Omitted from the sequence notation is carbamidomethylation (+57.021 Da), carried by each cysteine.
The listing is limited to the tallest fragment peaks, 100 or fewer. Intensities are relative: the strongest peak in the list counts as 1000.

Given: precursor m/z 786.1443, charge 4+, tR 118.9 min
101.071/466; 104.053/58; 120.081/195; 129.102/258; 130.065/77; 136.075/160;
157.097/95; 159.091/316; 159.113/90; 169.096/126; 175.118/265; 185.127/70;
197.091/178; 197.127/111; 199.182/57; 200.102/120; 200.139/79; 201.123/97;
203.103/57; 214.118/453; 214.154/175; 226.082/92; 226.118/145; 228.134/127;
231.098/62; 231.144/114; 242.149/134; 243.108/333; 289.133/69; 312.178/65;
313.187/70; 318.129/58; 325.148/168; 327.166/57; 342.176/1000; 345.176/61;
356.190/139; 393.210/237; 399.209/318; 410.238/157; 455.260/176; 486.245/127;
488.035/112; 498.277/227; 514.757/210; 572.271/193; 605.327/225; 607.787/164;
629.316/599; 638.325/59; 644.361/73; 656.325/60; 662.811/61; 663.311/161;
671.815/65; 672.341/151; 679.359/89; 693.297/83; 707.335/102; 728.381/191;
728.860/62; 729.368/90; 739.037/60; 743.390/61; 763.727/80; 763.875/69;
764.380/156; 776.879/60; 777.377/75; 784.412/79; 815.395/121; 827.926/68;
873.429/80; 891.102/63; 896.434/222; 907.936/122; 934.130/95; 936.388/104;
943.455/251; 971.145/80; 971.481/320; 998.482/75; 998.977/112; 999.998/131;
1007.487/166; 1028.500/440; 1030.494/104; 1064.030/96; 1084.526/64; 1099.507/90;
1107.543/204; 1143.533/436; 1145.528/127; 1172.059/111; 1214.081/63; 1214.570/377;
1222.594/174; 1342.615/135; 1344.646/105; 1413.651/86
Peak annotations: 175.12 [y1]; 312.18 [y2]; 399.21 [y3]; 498.28 [y4]; 629.32 [y5]; 728.38 [y6]; 393.21 [y7^2+]; 971.48 [y8]; 486.25 [y8^2+]; 1028.50 [y9]; 514.76 [y9^2+]; 1143.53 [y10]; 572.27 [y10^2+]; 1214.57 [y11]; 607.79 [y11^2+]; 1342.62 [y12]; 671.82 [y12^2+]; 1413.65 [y13]; 707.34 [y13^2+]; 763.88 [y14^2+]; 827.93 [y15^2+]; 907.94 [y16^2+]; 943.46 [y17^2+]; 1007.49 [y18^2+]; 1064.03 [y19^2+]; 1107.54 [y20^2+]; 1172.06 [y21^2+]; 1222.59 [y22^2+]; 815.40 [y22^3+]; 896.43 [y25^3+]; 934.13 [y26^3+]; 214.12 [b2]; 342.18 [b3]; 455.26 [b4]; 1000.00 [b19^2+]; 662.81 [y12-H2O^2+]; 663.31 [y12-NH3^2+]; 998.98 [y18-NH3^2+]; 1214.08 [y22-NH3^2+]; 197.09 [b2-NH3]; 325.15 [b3-NH3]; 998.48 [b10-NH3]; 129.10 [internal GV-CO]; 157.10 [internal GV]; 185.13 [internal LA]; 200.10 [internal QA]; 201.12 [internal VT]; 203.10 [internal TE-CO]; 214.15 [internal QI-CO]; 231.10 [internal TE]; 242.15 [internal QI]; 243.11 [internal NQ]; 289.13 [internal CK]; 313.19 [internal LQA]; 318.13 [internal TES]; 345.18 [internal GSVT]; 356.19 [internal NQI]; 101.07 [immonium Q]; 104.05 [immonium M]; 159.09 [immonium W]
First choice: VNQIGSVTESLQACKLAQAN[Deamidated]GWGVMVSHR - confident, 99%
Formula: C133H217N41O43S2 | Calculated monoisotopic mass: 3140.5495 Da | Intensity explained: 74% | Source protein: Alpha-enolase (ENO1, P06733) | Position in protein: 344-372 | Protein's organism: Homo sapiens | Measured neutral mass: 3140.548 Da | Stretches of unproven order: V1-N2, G5-V7

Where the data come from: The origin of the sample is Homo sapiens. Conditions of this sample: material: UPS1 protein standard spike-in; dose: 600 fmol UPS1; method: Q Exactive shotgun LC-MS/MS. Enzyme used for proteolysis: trypsin. The fragmentation method was HCD.